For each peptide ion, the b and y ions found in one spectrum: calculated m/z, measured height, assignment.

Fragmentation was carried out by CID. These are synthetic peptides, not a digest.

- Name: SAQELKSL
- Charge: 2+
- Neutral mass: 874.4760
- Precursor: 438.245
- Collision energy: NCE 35
mass/charge|rel. int.|Annotation
132.102|5.0|y1
159.076|11.0|b2
219.134|37.0|y2
287.135|6.0|b3
329.182|4.0|b6++
347.229|28.0|y3
359.211|100.0|y6++
372.698|4.0|b7++
394.729|5.0|y7++
416.178|22.0|b4
460.313|21.0|y4
529.262|39.0|b5
589.356|40.0|y5
657.357|26.0|b6
717.414|27.0|y6
744.389|20.0|b7

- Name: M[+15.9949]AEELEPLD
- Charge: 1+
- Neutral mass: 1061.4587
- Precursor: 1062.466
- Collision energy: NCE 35
mass/charge|rel. int.|Annotation
344.182|5.0|y3
348.122|4.0|b3
473.224|4.0|y4
477.165|4.0|b4
586.308|2.0|y5
590.249|9.0|b5
715.351|8.0|y6
719.292|100.0|b6
816.344|15.0|b7
844.393|5.0|y7
915.431|1.0|y8
929.428|69.0|b8

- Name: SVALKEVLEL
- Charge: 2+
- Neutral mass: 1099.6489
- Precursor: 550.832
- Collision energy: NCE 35
mass/charge|rel. int.|Annotation
187.108|12.0|b2
258.145|6.0|b3
261.145|9.0|y2
365.721|2.0|y6++
371.229|18.0|b4
374.229|19.0|y3
420.763|5.0|b8++
422.263|2.0|y7++
457.781|8.0|y8++
473.297|18.0|y4
485.284|100.0|b9++
499.324|7.0|b5
507.316|13.0|y9++
602.340|6.0|y5
628.366|2.0|b6
727.435|26.0|b7
730.435|14.0|y6
840.519|45.0|b8
843.519|6.0|y7
914.556|45.0|y8
969.562|45.0|b9

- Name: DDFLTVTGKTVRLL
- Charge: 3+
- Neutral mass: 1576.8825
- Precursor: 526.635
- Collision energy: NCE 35
mass/charge|rel. int.|Annotation
201.147|2.0|y3++
231.061|10.0|b2
245.186|2.0|y2
378.130|11.0|b3
393.763|4.0|y7++
401.287|2.0|y3
444.287|12.0|y8++
489.251|5.0|b9++
491.214|10.0|b4
493.821|8.0|y9++
500.355|5.0|y4
539.774|1.0|b10++
544.345|39.0|y10++
589.309|1.0|b11++
592.261|4.0|b5
600.887|40.0|y11++
601.403|40.0|y5
667.359|4.0|b12++
674.422|100.0|y12++
691.330|1.0|b6
723.901|11.0|b13++
731.935|3.0|y13++
792.377|2.0|b7

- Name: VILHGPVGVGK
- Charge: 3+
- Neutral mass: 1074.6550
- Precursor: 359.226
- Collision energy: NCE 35
mass/charge|rel. int.|Annotation
213.160|8.0|b2
303.203|1.0|y3
307.187|2.0|y7++
375.716|4.0|y8++
432.259|100.0|y9++
488.801|26.0|y10++
613.367|4.0|y7

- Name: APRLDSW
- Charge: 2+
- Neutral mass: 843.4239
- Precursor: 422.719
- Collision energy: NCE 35
mass/charge|rel. int.|Annotation
169.097|3.0|b2
205.097|49.0|y1
277.158|1.0|b5++
292.129|33.0|y2
320.674|4.0|b6++
325.198|7.0|b3
387.201|32.0|y6++
407.156|3.0|y3
438.282|7.0|b4
520.240|3.0|y4
553.309|41.0|b5
640.341|100.0|b6
676.341|8.0|y5
773.394|4.0|y6

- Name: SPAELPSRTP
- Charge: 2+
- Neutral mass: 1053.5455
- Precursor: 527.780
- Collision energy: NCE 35
mass/charge|rel. int.|Annotation
185.092|2.0|b2
217.118|2.0|y2
256.129|6.0|b3
279.156|2.0|y5++
335.698|3.0|y6++
373.219|2.0|y3
385.172|26.0|b4
435.738|2.0|y8++
460.251|3.0|y4
470.248|28.0|b9++
484.264|7.0|y9++
498.256|59.0|b5
557.304|100.0|y5
670.388|28.0|y6
799.431|8.0|y7
838.442|2.0|b8
870.468|6.0|y8
939.489|6.0|b9